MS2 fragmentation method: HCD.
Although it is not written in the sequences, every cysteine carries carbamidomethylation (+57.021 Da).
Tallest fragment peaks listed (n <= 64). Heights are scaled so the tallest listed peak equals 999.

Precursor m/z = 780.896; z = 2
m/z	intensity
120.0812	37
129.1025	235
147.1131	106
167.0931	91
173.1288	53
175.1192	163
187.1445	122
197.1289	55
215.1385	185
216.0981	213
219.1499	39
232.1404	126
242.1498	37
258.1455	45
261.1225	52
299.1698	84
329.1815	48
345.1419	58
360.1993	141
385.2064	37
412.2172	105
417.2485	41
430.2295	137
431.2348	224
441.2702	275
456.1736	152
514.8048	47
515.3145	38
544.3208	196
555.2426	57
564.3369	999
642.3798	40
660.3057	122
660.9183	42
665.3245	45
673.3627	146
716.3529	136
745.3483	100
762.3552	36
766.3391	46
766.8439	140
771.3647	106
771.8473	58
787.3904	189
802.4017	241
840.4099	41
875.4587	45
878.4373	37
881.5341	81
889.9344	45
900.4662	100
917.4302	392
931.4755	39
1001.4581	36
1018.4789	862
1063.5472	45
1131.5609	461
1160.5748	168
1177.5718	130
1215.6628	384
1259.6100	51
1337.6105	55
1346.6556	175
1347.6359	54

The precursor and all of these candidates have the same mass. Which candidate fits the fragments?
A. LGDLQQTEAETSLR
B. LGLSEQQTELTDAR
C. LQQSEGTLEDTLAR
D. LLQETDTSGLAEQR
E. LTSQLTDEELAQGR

(E)

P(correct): 99%
Assignments: 175.1192 (y1), 232.1404 (y2), 360.1993 (y3), 431.2348 (y4), 544.3208 (y5), 673.3627 (y6), 802.4017 (y7), 917.4302 (y8), 1018.4789 (y9), 1131.5609 (y10), 1259.6100 (y11), 1346.6556 (y12), 215.1385 (b2), 430.2295 (b4), 1001.4581 (y9-NH3), 665.3245 (y12-NH3²⁺), 197.1289 (b2-H2O), 412.2172 (b4-H2O), 187.1445 (a2), 216.0981 (internal SQ), 242.1498 (internal QL), 329.1815 (internal SQL)